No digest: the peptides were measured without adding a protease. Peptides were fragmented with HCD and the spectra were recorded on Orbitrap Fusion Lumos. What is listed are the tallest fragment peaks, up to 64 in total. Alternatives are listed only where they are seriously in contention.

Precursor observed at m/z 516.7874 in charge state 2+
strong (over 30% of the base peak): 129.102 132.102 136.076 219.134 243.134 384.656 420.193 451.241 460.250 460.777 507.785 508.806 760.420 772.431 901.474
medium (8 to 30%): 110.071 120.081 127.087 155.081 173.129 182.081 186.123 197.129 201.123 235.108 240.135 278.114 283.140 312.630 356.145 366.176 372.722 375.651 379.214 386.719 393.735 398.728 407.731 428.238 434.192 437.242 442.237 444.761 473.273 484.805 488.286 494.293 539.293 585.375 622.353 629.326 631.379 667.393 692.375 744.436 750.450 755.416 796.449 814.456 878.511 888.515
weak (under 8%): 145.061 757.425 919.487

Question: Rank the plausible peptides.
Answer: SGKERTLEL, probability 99%

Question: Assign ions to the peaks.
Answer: y1 132.102 | b2 145.061 | y2-H2O 243.134 | b7++ 386.719 | b8-H2O++ 442.237 | y7++ 444.761 | b8++ 451.241 | y8++ 473.273 | prec-H2O++ 507.785 | y5 631.379 | a7 744.436 | y6 760.420 | b7 772.431 | y7 888.515 | b8 901.474

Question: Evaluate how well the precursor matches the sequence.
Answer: The error is -0.8 ppm relative to the theoretical m/z of 516.7878.

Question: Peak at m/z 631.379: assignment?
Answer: m/z 631.379, ion y5, the last 5 residues (RTLEL), charge 1+.

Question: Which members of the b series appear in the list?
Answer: b2, b7 and b8.